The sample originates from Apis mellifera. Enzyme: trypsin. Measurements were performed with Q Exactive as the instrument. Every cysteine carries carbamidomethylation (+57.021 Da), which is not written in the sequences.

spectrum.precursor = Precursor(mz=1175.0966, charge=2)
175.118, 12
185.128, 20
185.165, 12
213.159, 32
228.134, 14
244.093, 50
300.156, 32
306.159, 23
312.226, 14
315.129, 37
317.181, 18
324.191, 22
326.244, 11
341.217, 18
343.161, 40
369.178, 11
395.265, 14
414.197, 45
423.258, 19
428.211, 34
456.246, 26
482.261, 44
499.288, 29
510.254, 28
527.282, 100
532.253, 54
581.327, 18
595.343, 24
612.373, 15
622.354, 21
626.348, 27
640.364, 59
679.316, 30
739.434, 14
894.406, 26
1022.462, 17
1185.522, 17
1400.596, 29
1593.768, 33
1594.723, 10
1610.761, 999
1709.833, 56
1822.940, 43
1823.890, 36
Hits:
- LADQVLVPLNTYQSQFPEMR [99%]
Formula: C105H165N27O32S; Calculated mass: 2348.1835 Da; Precursor mass error: -2.1 ppm; Matched intensity: 86%; Bonds covered: 13 of 19; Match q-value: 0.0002; Protein: Amphiphysin isoform X1 (LOC409851, A0A7M7MKS6); Organism: Apis mellifera; Measured neutral mass: 2348.179 Da; Residues whose order the peaks leave open: L1-A2, P8-T11, S14-Q15, P17-E18
Assignments: y1 175.118, y2 306.159, y4 532.253, y5 679.316, y7 894.406, y8 1022.462, y9 1185.522, y13 1610.761, y14 1709.833, y15 1822.940, b2 185.128, b3 300.156, b4 428.211, b5 527.282, b6 640.364, b7 739.434, b5-17 510.254, b6-18 622.354, a5 499.288, a6 612.373, int. VL-28 185.165, int. VL 213.159, int. QV 228.134, int. DQ 244.093, int. VLV 312.226, int. ADQ 315.129, int. QVL 341.217, int. DQV 343.161, int. ADQV 414.197, int. DQVL 456.246